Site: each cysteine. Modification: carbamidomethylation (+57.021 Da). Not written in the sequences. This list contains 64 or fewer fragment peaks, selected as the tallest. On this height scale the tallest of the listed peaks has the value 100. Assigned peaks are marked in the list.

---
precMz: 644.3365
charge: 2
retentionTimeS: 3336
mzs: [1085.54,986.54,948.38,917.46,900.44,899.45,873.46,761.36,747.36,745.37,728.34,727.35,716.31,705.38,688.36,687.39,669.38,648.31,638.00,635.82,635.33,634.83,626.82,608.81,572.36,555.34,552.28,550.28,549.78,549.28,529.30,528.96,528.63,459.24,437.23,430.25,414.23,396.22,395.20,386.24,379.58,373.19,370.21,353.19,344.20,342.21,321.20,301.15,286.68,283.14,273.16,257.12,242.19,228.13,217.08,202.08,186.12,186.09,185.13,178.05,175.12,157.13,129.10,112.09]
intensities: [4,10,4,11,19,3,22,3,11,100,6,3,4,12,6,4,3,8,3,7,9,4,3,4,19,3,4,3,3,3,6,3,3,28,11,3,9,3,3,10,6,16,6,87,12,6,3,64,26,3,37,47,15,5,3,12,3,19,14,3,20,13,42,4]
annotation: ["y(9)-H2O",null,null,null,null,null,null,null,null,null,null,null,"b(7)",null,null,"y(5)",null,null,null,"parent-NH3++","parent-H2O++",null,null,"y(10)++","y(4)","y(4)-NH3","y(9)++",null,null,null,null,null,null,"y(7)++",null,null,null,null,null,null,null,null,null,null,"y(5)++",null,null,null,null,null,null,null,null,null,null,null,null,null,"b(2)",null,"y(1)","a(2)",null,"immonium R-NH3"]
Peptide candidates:
1. ALADTEN(deam)LRQR, probability 0.85
2. none of these, probability 0.15
Molecular formula: C52H90N18O20
Precursor mass error: +0.4 ppm
Explained intensity: 18%
Bond coverage: 6 of 10
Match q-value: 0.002
Observed mass: 1286.658 Da
Order not shown by the fragments: A3-D4, T5-E6, L8-Q10
Looks chimeric with: ANAIPDGPRGYR [z=2] - 186.09 [b(2)], 257.12 [b(3)], 370.21 [b(4)], 395.20 [y(3)], 705.38 [y(6)], 917.46 [y(8)]

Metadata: The study's record names Homo sapiens and Mus musculus. The protein sample was treated with trypsin for digestion. Spectra from Q Exactive.